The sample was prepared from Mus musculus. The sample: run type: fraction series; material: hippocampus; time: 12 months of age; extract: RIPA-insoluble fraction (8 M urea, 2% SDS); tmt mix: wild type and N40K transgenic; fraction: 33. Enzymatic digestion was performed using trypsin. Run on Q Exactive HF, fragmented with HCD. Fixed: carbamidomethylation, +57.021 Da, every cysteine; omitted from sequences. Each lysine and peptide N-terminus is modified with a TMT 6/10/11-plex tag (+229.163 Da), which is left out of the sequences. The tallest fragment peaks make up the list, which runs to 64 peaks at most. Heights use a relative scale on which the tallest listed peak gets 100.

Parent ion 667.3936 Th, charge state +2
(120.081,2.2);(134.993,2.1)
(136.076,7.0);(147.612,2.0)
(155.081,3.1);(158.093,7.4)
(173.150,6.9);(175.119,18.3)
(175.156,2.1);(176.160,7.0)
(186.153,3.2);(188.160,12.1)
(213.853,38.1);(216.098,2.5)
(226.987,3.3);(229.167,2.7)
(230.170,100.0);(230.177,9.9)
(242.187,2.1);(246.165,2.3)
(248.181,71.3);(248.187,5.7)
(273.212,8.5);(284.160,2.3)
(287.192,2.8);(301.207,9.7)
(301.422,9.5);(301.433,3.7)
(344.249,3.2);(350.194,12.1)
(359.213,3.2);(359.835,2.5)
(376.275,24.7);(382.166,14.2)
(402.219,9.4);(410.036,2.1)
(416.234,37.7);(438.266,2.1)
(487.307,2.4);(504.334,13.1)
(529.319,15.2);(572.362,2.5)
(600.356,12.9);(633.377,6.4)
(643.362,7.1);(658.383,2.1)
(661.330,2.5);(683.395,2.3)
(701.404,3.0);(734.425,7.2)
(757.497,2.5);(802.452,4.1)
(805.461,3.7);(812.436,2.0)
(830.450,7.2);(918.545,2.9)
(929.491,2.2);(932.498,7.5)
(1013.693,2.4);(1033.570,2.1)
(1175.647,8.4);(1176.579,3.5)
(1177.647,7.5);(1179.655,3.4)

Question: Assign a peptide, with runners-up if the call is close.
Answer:
* ADLATEQK | 99%

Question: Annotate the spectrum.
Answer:
tag ion 230.170
b2 416.234
y1 376.275
b3 529.319
y2 504.334
b4 600.356
b1 301.207
a1 273.212
b6 830.450
y4 734.425
y3 633.377
a6 802.452
y5 805.461
b5 701.404
y6 918.545
a4 572.362
y2-NH3 487.307
b5-H2O 683.395
p-H2O 2+ 658.383
y7 1033.570
b6-H2O 812.436

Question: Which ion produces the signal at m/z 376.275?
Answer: The signal at m/z 376.275 is annotated y1: the last residue (K), charge 1+.

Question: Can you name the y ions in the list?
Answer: y1, y2, y3, y4, y5, y6 and y7.

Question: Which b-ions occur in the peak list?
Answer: b1, b2, b3, b4, b5 and b6.